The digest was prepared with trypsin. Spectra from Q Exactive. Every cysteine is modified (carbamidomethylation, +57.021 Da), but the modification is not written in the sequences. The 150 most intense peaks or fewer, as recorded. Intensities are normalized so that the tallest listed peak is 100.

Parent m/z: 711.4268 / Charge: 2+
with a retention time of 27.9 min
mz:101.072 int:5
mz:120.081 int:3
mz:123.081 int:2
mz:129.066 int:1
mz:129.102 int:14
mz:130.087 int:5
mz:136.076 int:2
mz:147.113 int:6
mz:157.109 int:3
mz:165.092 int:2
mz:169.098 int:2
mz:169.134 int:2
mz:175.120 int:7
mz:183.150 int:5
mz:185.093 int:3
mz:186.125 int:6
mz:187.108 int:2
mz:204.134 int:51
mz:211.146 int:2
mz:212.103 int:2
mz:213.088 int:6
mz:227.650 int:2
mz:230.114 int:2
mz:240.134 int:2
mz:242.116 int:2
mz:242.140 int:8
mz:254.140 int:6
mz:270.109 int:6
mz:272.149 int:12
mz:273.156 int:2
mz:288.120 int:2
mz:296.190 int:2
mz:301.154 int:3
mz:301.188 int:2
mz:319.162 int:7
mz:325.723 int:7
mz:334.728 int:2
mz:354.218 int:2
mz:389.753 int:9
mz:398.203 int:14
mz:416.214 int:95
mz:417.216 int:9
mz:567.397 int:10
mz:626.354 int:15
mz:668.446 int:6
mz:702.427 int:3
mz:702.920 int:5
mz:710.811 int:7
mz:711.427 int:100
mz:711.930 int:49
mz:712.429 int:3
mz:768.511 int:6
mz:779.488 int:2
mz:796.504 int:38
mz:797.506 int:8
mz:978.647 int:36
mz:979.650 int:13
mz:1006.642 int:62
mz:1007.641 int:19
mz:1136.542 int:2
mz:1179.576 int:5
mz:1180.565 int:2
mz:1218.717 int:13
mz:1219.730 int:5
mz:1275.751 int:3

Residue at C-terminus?
Residue: lysine (K).

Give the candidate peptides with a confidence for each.
RLVVVTQPLPDGK (firm)

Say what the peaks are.
- y1, 147.113
- y2, 204.134
- y3, 319.162
- y4, 416.214
- y6, 626.354
- b5, 567.397
- b6, 668.446
- b6²⁺, 334.728
- b7, 796.504
- b9, 1006.642
- b11, 1218.717
- b12, 1275.751
- y1-H2O, 129.102
- y1-NH3, 130.087
- y2-H2O, 186.125
- y2-NH3, 187.108
- y3-H2O, 301.154
- y4-H2O, 398.203
- b6-H2O²⁺, 325.723
- b7-NH3, 779.488
- b7-H2O²⁺, 389.753
- a7, 768.511
- a9, 978.647
- precursor-H2O²⁺, 702.427
- precursor-NH3²⁺, 702.920
- precursor²⁺, 711.427
- internal PL-CO, 183.150
- internal PD-CO, 185.093
- internal PL, 211.146
- internal TQ-H2O, 212.103
- internal PD, 213.088
- internal TQ, 230.114
- internal PDG, 270.109
- immonium Q, 101.072
- y4 M+1, 417.216
- precursor²⁺ M+1, 711.930
- precursor²⁺ M+2, 712.429
- b7 M+1, 797.506
- a9 M+1, 979.650
- b9 M+1, 1007.641
- b11 M+1, 1219.730

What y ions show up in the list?
y1, y2, y3, y4 and y6.

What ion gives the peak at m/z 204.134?
The ion at m/z 204.134 is y2, corresponding to the last 2 residues (GK), charge 1+.